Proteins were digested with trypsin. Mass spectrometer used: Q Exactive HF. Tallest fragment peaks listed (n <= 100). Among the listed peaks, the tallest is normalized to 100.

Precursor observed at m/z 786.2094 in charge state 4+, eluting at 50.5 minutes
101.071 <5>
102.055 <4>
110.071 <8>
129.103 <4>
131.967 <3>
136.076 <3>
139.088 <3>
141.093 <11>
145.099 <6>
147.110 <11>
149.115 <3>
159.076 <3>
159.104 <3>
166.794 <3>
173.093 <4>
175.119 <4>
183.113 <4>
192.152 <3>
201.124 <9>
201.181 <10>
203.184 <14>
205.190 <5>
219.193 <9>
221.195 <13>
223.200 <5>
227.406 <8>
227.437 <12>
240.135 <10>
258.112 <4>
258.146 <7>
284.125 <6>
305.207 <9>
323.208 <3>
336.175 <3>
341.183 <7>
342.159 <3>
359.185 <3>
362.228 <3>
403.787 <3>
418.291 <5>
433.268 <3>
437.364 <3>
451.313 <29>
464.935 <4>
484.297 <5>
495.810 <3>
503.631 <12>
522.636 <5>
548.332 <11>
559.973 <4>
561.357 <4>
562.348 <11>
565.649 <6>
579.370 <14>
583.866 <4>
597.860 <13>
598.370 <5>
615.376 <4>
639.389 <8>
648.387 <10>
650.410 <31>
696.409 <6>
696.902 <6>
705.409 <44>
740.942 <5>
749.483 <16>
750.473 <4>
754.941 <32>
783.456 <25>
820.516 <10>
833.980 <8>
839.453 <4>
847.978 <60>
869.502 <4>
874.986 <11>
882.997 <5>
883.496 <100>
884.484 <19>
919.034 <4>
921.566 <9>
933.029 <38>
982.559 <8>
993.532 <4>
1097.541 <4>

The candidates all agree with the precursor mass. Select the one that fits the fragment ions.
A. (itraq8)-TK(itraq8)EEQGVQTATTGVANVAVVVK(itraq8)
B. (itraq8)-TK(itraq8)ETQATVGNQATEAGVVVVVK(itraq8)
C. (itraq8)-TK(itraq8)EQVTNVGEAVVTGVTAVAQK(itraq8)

Best fit: C
The b and y ion matches total 3 for A, 2 for B and 18 for C.

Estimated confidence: secure, 99%
Ions assigned:
- 451.313: y1
- 579.370: y2
- 650.410: y3
- 749.483: y4
- 820.516: y5
- 921.566: y6
- 639.389: y10 2+
- 484.297: b3 2+
- 548.332: b4 2+
- 597.860: b5 2+
- 648.387: b6 2+
- 705.409: b7 2+
- 754.941: b8 2+
- 783.456: b9 2+
- 847.978: b10 2+
- 883.496: b11 2+
- 933.029: b12 2+
- 982.559: b13 2+
- 562.348: y2-NH3
- 696.409: b7-H2O 2+
- 696.902: b7-NH3 2+
- 839.453: b10-NH3 2+
- 874.986: b11-NH3 2+
- 159.076: int. TG
- 173.093: int. TA
- 183.113: int. VT-H2O
- 201.124: int. VT
- 240.135: int. VTG-H2O
- 258.146: int. VTG
- 101.071: Q immonium
- 102.055: E immonium